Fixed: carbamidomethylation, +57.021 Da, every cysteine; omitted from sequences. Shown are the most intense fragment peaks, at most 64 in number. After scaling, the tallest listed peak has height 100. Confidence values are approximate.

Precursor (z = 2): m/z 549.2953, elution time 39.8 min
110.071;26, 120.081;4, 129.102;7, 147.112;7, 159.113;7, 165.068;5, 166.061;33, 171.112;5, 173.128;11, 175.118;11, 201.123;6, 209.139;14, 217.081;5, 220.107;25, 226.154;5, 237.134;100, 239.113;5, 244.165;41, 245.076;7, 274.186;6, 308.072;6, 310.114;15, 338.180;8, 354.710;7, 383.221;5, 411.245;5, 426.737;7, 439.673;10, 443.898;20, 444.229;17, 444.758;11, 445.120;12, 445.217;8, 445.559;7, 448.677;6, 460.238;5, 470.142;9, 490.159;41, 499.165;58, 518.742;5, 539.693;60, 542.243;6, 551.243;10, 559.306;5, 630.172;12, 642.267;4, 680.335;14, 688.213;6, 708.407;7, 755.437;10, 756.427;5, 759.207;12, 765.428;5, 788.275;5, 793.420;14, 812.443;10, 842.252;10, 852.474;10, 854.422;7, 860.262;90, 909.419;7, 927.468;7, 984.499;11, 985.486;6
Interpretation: LGDGPVVTDPK
Posterior probability: 90%
Monoisotopic mass: 1096.5764 Da
Matched intensity: 12%
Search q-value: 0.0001
Source protein: Rho GDP-dissociation inhibitor 2 (ARHGDIB, P52566)
Protein positions: 53-63
Peak assignments: [(244.165, "y2"), (984.499, "y10"), (812.443, "y8"), (927.468, "y9"), (147.112, "y1"), (129.102, "y1-H2O"), (854.422, "b9"), (559.306, "y5"), (171.112, "b2"), (460.238, "y4"), (226.154, "y2-H2O")]

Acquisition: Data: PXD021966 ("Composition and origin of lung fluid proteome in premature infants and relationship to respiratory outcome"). The sample derives from Homo sapiens. The sample: material: tracheal aspirate; clinical group: intubated premature infant with lung injury. Digested with trypsin. Tandem mass spectra were obtained on Q Exactive by means of HCD fragmentation.